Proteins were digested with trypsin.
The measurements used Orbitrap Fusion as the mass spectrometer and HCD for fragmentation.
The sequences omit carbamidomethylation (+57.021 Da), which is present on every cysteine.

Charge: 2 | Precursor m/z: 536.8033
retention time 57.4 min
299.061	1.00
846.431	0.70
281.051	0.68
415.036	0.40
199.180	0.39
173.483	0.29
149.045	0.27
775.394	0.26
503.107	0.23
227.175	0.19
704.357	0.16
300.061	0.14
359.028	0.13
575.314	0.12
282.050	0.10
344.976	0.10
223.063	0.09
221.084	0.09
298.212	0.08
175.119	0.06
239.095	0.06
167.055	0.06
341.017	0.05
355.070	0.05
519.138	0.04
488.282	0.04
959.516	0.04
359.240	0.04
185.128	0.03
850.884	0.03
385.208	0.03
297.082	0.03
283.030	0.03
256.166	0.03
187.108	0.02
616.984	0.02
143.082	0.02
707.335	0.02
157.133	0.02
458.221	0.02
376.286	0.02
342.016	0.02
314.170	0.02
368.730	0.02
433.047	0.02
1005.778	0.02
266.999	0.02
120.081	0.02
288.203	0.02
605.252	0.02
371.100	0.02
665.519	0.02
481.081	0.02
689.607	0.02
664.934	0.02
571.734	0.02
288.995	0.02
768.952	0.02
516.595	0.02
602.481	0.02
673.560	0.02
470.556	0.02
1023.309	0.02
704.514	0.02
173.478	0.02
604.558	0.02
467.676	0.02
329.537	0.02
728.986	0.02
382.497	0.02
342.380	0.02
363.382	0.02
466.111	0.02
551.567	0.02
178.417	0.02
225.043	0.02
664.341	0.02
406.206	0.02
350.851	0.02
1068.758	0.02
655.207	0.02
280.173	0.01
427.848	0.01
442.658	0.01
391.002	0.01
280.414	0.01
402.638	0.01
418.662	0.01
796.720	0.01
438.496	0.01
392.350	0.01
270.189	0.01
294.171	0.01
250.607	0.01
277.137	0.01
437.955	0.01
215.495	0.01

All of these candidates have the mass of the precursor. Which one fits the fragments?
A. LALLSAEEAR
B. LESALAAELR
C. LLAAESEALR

C, peptide LLAAESEALR.

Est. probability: 99%
Identified fragments: 175.119 is y(1), 199.180 is a(2), 227.175 is b(2), 256.166 is internal LAA, 288.203 is y(2), 298.212 is b(3), 314.170 is internal EAL, 359.240 is y(3), 385.208 is internal LAAE, 488.282 is y(4), 575.314 is y(5), 704.357 is y(6), 775.394 is y(7), 846.431 is y(8), 959.516 is y(9)